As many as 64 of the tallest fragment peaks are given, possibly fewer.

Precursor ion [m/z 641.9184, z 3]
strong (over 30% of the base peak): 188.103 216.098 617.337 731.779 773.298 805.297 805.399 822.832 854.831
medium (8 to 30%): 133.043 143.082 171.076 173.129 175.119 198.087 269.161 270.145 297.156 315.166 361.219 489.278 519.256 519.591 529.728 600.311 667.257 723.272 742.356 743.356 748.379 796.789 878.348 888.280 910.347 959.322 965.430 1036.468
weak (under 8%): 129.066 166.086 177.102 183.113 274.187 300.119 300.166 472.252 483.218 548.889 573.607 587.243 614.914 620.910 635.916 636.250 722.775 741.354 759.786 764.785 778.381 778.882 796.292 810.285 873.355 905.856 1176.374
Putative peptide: NTVM[Oxidation]EC[Carbamidomethyl]DAC[Carbamidomethyl]GMQQSVR plus a sodium ion in place of a proton (+21.982 Da), site not determined
Certainty: 0.90
Source protein: Cartilage oligomeric matrix protein (COMP, P49747)
Location: 64-79
Protein's organism: Homo sapiens
Neutral mass: 1922.733 Da
Peaks accounted for:
133.043 imm. C(cam)
175.119 y(1)
188.103 a(2)
198.087 b(2)-H2O
216.098 b(2)
274.187 y(2)
297.156 b(3)-H2O
300.166 y(5)-H2O++
315.166 b(3)
361.219 y(3)
472.252 y(4)-NH3
483.218 y(8)++
489.278 y(4)
587.243 y(10)++
600.311 y(5)-NH3
617.337 y(5)
635.916 prec-H2O+++
636.250 prec-NH3+++
667.257 y(11)++
722.775 y(12)-H2O++
723.272 y(12)-NH3++
731.779 y(12)++
748.379 y(6)
773.298 y(13)-CH4SO++
796.292 y(13)-H2O++
796.789 y(13)-NH3++
805.297 y(13)++
805.399 y(7)
822.832 y(14)-CH4SO++
854.831 y(14)++
888.280 b(7)
959.322 b(8)
965.430 y(8)
1036.468 y(9)
1176.374 b(10)

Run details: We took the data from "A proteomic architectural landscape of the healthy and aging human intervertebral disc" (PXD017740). Source species: Homo sapiens. Conditions of this sample: material: intervertebral disc; extract: 4M guanidine hydrochloride extract, tryptic peptides; fraction: high pH reversed-phase fraction 2. Protease: trypsin. MS instrument: Orbitrap Fusion Lumos | fragmentation: HCD.